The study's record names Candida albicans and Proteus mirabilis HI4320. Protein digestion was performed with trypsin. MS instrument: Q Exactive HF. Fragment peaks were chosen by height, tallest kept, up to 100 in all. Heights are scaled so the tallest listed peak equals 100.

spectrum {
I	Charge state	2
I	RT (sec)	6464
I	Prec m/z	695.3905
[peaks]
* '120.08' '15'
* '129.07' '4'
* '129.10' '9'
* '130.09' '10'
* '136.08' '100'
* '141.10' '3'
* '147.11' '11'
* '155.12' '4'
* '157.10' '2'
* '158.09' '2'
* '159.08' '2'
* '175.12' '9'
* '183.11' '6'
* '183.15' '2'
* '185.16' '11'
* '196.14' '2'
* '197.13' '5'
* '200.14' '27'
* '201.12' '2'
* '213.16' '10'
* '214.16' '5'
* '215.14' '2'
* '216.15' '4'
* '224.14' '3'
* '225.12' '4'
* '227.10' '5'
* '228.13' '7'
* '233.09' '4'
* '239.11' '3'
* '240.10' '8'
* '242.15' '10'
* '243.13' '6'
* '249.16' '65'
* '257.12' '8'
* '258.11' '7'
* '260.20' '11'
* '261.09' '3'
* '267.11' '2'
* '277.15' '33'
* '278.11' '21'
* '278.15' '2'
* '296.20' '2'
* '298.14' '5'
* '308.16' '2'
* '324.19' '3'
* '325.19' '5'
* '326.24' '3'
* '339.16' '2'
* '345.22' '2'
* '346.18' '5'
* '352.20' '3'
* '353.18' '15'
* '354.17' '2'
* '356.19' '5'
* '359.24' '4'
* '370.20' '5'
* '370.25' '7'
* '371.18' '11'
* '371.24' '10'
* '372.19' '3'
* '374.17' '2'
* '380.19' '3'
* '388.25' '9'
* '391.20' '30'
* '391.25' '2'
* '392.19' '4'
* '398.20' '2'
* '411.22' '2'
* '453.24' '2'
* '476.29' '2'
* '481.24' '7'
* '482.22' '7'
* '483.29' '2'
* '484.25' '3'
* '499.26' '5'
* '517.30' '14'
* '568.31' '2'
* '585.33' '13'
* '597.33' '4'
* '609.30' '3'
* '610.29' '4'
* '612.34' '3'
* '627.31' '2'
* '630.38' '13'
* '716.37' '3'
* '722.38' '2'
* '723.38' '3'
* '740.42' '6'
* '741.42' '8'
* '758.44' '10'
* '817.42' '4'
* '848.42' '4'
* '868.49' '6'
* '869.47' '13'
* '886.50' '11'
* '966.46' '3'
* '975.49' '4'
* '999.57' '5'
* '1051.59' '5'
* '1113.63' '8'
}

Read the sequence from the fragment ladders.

The precursor has m/z 695.3905 and charge 2+, which gives a neutral mass of 1388.766 Da.

y ladder, read from the C-terminal end, beginning with water plus a proton (19.018):
y1 147.11: +128.09 = K
y2 260.20: +113.09 = L/I
y3 388.25: +128.05 = Q
y4 517.30: +129.05 = E
y5 630.38: +113.08 = L/I
y6 758.44: +128.06 = Q
y7 886.50: +128.06 = Q
y8 999.57: +113.07 = L/I
y9 1113.63: +114.06 = N
The whole peptide (MH+) lies 276.14 above the last y ion, matching a gap, perhaps L/I + Y

Take a proton (1.007) as the start and read the b series from the N-terminus:
b2 277.15: +276.14 = a gap, perhaps L/I + Y
b3 391.20: +114.05 = N

Together the steps give <gap 276.14>NLQQLEQLK, with each open stretch written as its mass. Any L could be I.

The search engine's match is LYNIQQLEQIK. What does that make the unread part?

LY weighs 276.147, for the gap of 276.14.
Whole peptide: calculated 1388.766 Da, measured 1388.766.

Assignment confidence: 99%
Assignments: 136.08 -> Y immonium | 249.16 -> a2 | 277.15 -> b2 | 391.20 -> b3 | 200.14 -> int. NI-CO | 278.11 -> int. YN | 517.30 -> y4 | 869.47 -> y7-NH3 | 630.38 -> y5 | 147.11 -> y1 | 260.20 -> y2 | 886.50 -> y7 | 242.15 -> int. IQ | 758.44 -> y6 | 130.09 -> y1-NH3 | 388.25 -> y3 | 129.10 -> y1-H2O | 240.10 -> int. EQ-H2O | 741.42 -> y6-NH3 | 257.12 -> int. QQ | 1113.63 -> y9 | 258.11 -> int. EQ | 228.13 -> int. NI | 868.49 -> y7-H2O | 243.13 -> int. LE | 214.16 -> int. IQ-CO | 999.57 -> y8 | 356.19 -> int. NIQ | 370.20 -> int. IQQ | 225.12 -> int. LE-H2O | 484.25 -> int. NIQQ | 483.29 -> int. IQQL | 215.14 -> int. LE-CO | 374.17 -> b3-NH3
Probable second peptide in the scan: IPAEHQTALFSATMPEAIR [z=3] - 175.12 -> y1 | 359.24 -> y3 | 411.22 -> b4 | 585.33 -> y5 | 817.42 -> y7 | 848.42 -> b8 | 975.49 -> y9